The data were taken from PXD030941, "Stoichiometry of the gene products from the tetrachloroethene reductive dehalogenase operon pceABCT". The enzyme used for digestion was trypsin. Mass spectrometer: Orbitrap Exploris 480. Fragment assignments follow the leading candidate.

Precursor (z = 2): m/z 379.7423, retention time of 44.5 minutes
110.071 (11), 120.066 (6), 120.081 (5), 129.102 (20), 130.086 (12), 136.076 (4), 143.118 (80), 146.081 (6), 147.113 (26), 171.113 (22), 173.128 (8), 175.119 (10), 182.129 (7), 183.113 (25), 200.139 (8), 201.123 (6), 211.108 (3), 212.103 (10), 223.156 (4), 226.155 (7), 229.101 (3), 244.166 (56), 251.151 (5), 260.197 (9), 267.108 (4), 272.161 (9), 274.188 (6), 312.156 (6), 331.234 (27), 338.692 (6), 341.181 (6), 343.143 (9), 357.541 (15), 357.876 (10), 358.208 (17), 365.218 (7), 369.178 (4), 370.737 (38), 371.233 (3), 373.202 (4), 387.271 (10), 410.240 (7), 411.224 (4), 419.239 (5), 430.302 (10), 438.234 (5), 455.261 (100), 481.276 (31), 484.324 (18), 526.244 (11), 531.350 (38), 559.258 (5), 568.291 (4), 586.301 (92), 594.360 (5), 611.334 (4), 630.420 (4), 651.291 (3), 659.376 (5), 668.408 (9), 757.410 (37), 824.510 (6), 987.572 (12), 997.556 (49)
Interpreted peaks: 129.102 [y1-H2O+] | 130.086 [y1-NH3+] | 147.113 [y1+] | 200.139 [a2+] | 211.108 [b2-NH3+] | 260.197 [y2+] | 272.161 [internal-TVA] | 312.156 [b3-NH3+] | 331.234 [y3+] | 370.737 [precursor-H2O++] | 410.240 [b4-H2O+] | 411.224 [b4-NH3+] | 430.302 [y4+] | 481.276 [b5-H2O+] | 531.350 [y5+] | 594.360 [b6-H2O+] | 630.420 [y6+]
ID: QVTVAIK
Chance of being right: 99%
Runners-up: -
Modifications: none
Theoretical neutral mass: 757.4698 Da
Precursor error: +0.3 ppm
Matched intensity: 26%
Bonds covered: 6 of 6
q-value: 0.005
Order not fixed by the main ion series: none